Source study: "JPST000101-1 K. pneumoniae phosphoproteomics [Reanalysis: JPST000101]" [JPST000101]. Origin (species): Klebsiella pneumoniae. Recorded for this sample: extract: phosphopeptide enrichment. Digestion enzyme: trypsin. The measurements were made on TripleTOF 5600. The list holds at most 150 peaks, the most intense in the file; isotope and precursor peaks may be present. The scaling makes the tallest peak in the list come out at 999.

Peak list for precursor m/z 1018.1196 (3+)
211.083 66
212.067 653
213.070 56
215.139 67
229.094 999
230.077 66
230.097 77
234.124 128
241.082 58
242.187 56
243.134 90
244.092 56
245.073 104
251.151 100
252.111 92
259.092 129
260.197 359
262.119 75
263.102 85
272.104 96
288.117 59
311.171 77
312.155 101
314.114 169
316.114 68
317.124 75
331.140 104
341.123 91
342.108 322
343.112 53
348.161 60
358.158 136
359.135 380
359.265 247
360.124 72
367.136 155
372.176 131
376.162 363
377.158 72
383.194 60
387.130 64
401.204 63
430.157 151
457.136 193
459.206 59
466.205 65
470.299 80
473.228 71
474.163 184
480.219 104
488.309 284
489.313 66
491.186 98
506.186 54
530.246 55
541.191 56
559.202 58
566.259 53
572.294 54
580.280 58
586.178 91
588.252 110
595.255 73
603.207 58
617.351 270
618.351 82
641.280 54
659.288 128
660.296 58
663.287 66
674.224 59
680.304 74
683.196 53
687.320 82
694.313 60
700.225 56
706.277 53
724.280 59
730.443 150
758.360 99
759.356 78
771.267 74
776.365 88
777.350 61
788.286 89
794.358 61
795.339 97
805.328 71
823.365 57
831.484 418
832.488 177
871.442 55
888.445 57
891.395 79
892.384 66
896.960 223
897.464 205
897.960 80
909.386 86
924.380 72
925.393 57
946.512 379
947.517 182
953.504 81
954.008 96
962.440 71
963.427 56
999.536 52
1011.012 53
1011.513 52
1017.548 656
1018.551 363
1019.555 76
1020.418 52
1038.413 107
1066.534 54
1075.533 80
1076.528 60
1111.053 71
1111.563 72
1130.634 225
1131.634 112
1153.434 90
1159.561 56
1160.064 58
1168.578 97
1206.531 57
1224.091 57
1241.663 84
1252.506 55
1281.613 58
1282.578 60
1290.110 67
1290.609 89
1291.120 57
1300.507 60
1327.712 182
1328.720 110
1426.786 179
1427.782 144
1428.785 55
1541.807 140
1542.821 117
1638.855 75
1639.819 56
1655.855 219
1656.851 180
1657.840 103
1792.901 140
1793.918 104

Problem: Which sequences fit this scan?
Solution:
  NNFDENAEDIHNDVS[Phospho]QLADTLEEVLK 0.99

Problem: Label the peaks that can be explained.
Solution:
211.083  b2-H2O
212.067  b2-NH3
213.070  b2-NH3 isotope
215.139  int(TL)
229.094  b2
230.077  int(ND)
230.097  b2 isotope
234.124  int(NF-CO)
241.082  int(EE-H2O)
242.187  y2-H2O
243.134  int(LE)
244.092  int(EN)
251.151  int(IH)
252.111  int(HN)
259.092  int(EE)
260.197  y2
262.119  int(NF)
263.102  int(FD)
288.117  int(ADT)
316.114  int(AED)
359.135  b3-NH3
359.265  y3
367.136  int(HND)
372.176  int(LEE)
376.162  b3
401.204  int(LADT)
430.157  int(DENA)
459.206  int(DTLE)
466.205  int(HNDV)
470.299  y4-H2O
473.228  int(TLEE)
474.163  b4-NH3
480.219  int(DIHN)
488.309  y4
489.313  y4 isotope
491.186  b4
506.186  int(NFDE)
603.207  b5-NH3
617.351  y5
618.351  y5 isotope
730.443  y6
788.286  b7-NH3
805.328  b14-H2O^2+
831.484  y7
832.488  y7 isotope
896.960  y16-H3PO4^2+
897.464  y16-H3PO4^2+ isotope
897.960  y16-H3PO4^2+ 2nd isotope
946.512  y8
947.517  y8 isotope
953.504  y17-H3PO4^2+
954.008  y17-H3PO4^2+ isotope
999.536  y9-H2O
1011.012  y18-H3PO4^2+
1011.513  y18-H3PO4^2+ isotope
1075.533  y19-H3PO4^2+
1111.053  y20-H3PO4^2+
1111.563  y20-H3PO4^2+ isotope
1130.634  y10
1131.634  y10 isotope
1241.663  y11-NH3
1290.110  y23-H3PO4^2+
1290.609  y23-H3PO4^2+ isotope
1291.120  y23-H3PO4^2+ 2nd isotope
1327.712  y12-H3PO4
1328.720  y12-H3PO4 isotope
1426.786  y13-H3PO4
1427.782  y13-H3PO4 isotope
1428.785  y13-H3PO4 2nd isotope
1541.807  y14-H3PO4
1542.821  y14-H3PO4 isotope
1655.855  y15-H3PO4
1656.851  y15-H3PO4 isotope
1657.840  y15-H3PO4 2nd isotope
1792.901  y16-H3PO4
1793.918  y16-H3PO4 isotope

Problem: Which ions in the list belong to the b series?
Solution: b2, b3 and b4.

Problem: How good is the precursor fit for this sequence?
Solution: The theoretical value, m/z 1018.1188, yields a relative error of +0.8 ppm.

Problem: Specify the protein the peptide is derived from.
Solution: Membrane protein (elaB_2, A0A2X3CV86), residues 22 to 47; the same sequence is also encoded elsewhere (other genes: 6).